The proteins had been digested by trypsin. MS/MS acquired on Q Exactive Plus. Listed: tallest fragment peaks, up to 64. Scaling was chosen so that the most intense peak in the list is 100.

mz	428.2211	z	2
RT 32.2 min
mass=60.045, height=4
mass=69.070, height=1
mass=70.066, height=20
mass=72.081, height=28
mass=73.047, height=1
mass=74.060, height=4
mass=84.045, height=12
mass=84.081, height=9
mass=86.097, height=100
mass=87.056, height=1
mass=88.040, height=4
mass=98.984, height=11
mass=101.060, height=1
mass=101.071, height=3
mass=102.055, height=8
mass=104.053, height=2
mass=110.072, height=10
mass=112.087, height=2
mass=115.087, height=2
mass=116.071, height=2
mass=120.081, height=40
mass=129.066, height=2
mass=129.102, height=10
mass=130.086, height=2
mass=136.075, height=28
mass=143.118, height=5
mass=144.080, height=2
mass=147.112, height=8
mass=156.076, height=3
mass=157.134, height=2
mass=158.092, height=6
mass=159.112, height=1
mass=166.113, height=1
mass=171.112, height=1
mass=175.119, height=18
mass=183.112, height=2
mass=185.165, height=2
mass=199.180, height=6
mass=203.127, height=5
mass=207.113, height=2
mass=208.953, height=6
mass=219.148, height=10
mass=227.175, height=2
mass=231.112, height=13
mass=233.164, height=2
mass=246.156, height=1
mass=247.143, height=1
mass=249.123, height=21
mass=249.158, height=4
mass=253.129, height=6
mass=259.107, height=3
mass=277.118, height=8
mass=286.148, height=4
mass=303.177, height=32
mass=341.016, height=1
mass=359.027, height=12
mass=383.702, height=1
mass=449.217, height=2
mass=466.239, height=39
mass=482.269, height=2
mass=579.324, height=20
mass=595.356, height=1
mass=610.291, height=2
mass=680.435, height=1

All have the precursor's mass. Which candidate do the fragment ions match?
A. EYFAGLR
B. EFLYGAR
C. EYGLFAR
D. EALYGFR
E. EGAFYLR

B
Per candidate, the matched b and y ions number 1 for A, 7 for B, 3 for C, 1 for D and 1 for E.

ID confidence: 99%
What each peak is: 84.045 -> immonium E-H2O | 86.097 -> immonium L/I | 101.071 -> internal GA-CO | 102.055 -> a1 | 112.087 -> immonium R-NH3 | 120.081 -> immonium F | 129.066 -> internal GA | 136.075 -> immonium Y | 158.092 -> y1-NH3 | 175.119 -> y1 | 246.156 -> y2 | 249.123 -> a2 | 259.107 -> b2-H2O | 277.118 -> b2 | 286.148 -> y3-NH3 | 303.177 -> y3 | 449.217 -> y4-NH3 | 466.239 -> y4 | 579.324 -> y5 | 610.291 -> b5